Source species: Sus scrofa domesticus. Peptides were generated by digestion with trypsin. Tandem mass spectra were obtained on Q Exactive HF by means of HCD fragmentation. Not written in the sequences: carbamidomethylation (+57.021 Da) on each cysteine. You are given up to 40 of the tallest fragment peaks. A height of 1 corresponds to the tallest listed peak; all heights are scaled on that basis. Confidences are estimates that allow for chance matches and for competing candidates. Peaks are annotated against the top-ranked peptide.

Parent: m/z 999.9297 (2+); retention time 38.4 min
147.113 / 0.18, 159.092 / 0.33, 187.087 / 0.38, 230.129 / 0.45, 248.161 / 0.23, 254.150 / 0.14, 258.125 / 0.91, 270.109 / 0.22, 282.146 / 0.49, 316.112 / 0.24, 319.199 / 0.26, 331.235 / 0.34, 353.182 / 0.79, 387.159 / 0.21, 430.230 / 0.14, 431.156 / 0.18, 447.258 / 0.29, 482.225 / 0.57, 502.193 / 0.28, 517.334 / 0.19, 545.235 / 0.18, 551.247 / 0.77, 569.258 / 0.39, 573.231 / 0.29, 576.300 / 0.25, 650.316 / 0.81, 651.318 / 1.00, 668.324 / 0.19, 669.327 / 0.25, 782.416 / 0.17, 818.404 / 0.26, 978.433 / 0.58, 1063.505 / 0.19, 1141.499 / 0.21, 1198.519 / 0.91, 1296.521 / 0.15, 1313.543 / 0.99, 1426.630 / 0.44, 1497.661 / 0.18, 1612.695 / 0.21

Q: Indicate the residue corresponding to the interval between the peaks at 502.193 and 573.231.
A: Measured gap 71.038 versus residue mass 71.037: a match to alanine (A).

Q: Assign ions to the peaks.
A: y1 +K (147.113); y2 +T (248.161); y3 +A (319.199); y4 +Q (447.258); y5 +E (576.300); y7 +NQ (818.404); y8 +C (978.433); y9 +Y (1141.499); y10 +G (1198.519); y11 +D (1313.543); y12 +L (1426.630); y13 +A (1497.661); y14 +D (1612.695); b2 +AW (258.125); b4 +ED (502.193); b5 +A (573.231); y4-NH3 (430.230); y11-NH3 (1296.521); a2 (230.129); a5 (545.235); internal EDA (316.112); internal WED (431.156); immonium W (159.092)

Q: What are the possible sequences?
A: AWEDALDGYCNQEQATK - very high

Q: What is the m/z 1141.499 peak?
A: m/z 1141.499: y9, the last 9 residues (YCNQEQATK), charge 1+.

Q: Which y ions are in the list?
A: y1, y2, y3, y4, y5, y7, y8, y9, y10, y11, y12, y13 and y14.

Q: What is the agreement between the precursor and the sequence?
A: The theoretical value, m/z 999.9285, yields a relative error of +1.2 ppm.